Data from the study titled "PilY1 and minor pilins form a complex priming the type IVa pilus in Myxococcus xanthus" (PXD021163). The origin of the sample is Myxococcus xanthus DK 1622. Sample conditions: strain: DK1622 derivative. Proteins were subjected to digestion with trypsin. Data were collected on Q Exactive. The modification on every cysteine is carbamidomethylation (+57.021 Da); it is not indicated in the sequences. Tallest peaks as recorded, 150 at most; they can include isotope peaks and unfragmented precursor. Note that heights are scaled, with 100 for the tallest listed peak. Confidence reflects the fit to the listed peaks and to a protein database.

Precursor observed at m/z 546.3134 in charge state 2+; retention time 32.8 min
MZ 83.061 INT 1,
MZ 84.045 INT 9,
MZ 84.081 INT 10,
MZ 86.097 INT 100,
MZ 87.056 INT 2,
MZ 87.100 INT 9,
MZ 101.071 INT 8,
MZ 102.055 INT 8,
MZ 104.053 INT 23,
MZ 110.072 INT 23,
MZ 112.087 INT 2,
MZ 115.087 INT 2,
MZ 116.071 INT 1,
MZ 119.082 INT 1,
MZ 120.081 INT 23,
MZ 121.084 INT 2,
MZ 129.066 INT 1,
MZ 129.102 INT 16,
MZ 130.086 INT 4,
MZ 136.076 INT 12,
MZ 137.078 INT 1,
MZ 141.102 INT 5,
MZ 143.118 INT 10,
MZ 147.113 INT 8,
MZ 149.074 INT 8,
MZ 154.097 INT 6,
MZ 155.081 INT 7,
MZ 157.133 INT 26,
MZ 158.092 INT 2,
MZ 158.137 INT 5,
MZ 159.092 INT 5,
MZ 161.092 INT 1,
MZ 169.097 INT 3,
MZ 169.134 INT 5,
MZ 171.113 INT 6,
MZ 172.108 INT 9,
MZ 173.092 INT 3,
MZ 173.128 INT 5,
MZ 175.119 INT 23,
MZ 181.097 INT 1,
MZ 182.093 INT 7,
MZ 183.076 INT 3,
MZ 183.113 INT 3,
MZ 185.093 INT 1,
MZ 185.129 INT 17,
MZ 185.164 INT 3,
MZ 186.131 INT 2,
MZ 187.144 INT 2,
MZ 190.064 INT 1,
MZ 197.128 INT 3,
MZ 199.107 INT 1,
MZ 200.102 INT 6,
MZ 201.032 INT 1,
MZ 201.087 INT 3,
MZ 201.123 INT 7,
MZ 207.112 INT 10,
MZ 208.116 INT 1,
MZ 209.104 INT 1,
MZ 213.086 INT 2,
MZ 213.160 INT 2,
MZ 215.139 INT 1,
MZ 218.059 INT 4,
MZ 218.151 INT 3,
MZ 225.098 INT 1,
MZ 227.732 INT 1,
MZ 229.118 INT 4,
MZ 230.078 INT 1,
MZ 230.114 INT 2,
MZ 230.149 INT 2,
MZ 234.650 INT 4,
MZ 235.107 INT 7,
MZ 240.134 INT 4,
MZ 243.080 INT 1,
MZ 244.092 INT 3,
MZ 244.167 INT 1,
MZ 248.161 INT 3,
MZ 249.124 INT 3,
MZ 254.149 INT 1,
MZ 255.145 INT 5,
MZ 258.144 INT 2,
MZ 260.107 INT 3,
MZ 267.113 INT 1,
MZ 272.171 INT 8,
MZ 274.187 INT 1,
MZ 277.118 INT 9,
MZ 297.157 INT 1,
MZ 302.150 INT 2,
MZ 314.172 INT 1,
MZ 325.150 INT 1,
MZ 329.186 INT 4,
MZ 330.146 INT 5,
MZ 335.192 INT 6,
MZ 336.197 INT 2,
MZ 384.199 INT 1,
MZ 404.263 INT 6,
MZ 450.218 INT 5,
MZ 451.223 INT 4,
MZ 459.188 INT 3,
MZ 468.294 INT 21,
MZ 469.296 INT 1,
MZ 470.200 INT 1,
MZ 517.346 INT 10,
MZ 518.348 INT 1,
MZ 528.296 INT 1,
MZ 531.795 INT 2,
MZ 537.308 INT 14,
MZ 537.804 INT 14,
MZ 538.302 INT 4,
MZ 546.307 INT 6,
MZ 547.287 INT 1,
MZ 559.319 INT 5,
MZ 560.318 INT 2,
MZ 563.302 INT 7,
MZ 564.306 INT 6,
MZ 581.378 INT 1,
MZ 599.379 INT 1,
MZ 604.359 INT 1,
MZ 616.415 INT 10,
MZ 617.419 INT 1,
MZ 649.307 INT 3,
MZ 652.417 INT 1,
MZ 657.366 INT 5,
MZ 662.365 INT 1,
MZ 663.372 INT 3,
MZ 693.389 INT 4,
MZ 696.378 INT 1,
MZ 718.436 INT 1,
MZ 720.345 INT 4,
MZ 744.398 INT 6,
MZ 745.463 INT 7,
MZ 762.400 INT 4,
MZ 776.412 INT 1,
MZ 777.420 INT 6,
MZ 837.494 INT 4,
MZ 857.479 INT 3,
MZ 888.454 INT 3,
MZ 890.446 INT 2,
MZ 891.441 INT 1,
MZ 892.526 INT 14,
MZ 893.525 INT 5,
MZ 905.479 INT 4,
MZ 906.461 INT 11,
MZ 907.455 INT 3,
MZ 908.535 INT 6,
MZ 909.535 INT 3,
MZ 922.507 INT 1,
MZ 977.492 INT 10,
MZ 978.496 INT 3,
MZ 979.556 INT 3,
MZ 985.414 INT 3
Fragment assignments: 175.12 -> y1 +R; 404.26 -> y3 +TK; 517.35 -> y4 +L; 616.42 -> y5 +V; 745.46 -> y6 +E; 892.53 -> y7 +F; 200.10 -> b2 +QA; 158.09 -> y1-NH3; 182.09 -> b2-H2O; 183.08 -> b2-NH3; 330.15 -> b3-NH3; 459.19 -> b4-NH3; 101.07 -> a1; 172.11 -> a2; 537.31 -> precursor-H2O^2; 84.05 -> E-H2O immonium; 84.08 -> K-NH3 immonium; 86.10 -> L/I immonium; 102.06 -> E immonium; 112.09 -> R-NH3 immonium; 120.08 -> F immonium; 87.10 -> L/I immonium isotope; 121.08 -> F immonium isotope; 518.35 -> y4 isotope; 617.42 -> y5 isotope; 893.53 -> y7 isotope
Ranked matches:
#1 QAFEVLTKR 0.99
Modifications: none
Calculated mass: 1090.6135 Da
Error: -1.1 ppm
Intensity explained: 36%
Residues the ladder does not order: Q1-A2, T7-K8
Probably co-isolated: LAENVLDSTK [z=2] - 147.11 -> y1; 185.13 -> b2; 248.16 -> y2; 314.17 -> b3; 335.19 -> y3; 450.22 -> y4; 563.30 -> y5; 776.41 -> y7